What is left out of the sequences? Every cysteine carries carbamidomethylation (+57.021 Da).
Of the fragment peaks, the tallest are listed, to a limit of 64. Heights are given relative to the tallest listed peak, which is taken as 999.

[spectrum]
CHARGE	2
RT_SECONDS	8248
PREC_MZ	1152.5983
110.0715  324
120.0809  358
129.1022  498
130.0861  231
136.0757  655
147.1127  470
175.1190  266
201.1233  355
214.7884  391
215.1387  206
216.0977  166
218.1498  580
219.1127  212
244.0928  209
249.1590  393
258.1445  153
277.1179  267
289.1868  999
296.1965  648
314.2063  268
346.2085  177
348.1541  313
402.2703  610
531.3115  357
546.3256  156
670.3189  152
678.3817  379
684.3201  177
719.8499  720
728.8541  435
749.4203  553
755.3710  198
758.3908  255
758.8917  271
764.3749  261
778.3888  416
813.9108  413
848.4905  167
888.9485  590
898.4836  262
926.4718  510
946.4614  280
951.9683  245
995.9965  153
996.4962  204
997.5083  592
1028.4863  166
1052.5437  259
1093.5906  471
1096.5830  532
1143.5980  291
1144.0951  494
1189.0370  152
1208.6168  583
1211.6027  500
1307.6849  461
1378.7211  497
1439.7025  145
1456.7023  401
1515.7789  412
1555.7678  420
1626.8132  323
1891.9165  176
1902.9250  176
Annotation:
* 110.0715 = imm. H
* 120.0809 = imm. F
* 129.1022 = y1-H2O+
* 130.0861 = y1-NH3+
* 147.1127 = y1+
* 201.1233 = b2+
* 215.1387 = internal-TL
* 218.1498 = y2+
* 219.1127 = internal-AF
* 258.1445 = internal-SAV
* 277.1179 = internal-FE
* 289.1868 = y3+
* 296.1965 = b3-H2O+
* 314.2063 = b3+
* 348.1541 = internal-AFE
* 402.2703 = y4+
* 531.3115 = y5+
* 678.3817 = y6+
* 719.8499 = b15-H2O++
* 728.8541 = b15++
* 749.4203 = y7+
* 758.3908 = y15++
* 758.8917 = y15++ isotope
* 778.3888 = b16++
* 813.9108 = b17++
* 848.4905 = y8+
* 888.9485 = y18++
* 898.4836 = a9+
* 926.4718 = b9+
* 946.4614 = y19++
* 951.9683 = b19++
* 995.9965 = y20++
* 996.4962 = y20++ isotope
* 997.5083 = b10+
* 1052.5437 = y21++
* 1093.5906 = y11+
* 1096.5830 = b11+
* 1143.5980 = prec-H2O++
* 1144.0951 = prec-NH3++
* 1208.6168 = y12+
* 1211.6027 = b12+
* 1307.6849 = y13+
* 1378.7211 = y14+
* 1456.7023 = b15+
* 1515.7789 = y15+
* 1555.7678 = b16+
* 1626.8132 = b17+
* 1891.9165 = y19+
* 1902.9250 = b19+
Candidate: VTLVDGGFHAVDSSAVAFEIAAK
Certainty: near certain
Formula: C104H162N26O33; Calculated mass: 2303.1798 Da; Precursor mass error: +1.0 ppm; Cleavages seen: 17 of 22; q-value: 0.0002; Residues the ladder does not order: V1-T2, G6-F8, S13-A15

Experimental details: Sample details: organism: microbial mat metagenome (Epsilon- and Gammaproteobacteria); material: filamentous microbial biofilm; setting: shallow-water marine gas vent, about 3 m depth; extract: total protein, Laemmli buffer and urea, in-gel trypsin digest; method: label-free nanoLC-MS/MS, C18, Q Exactive HF, data-dependent acquisition. The digestion used trypsin.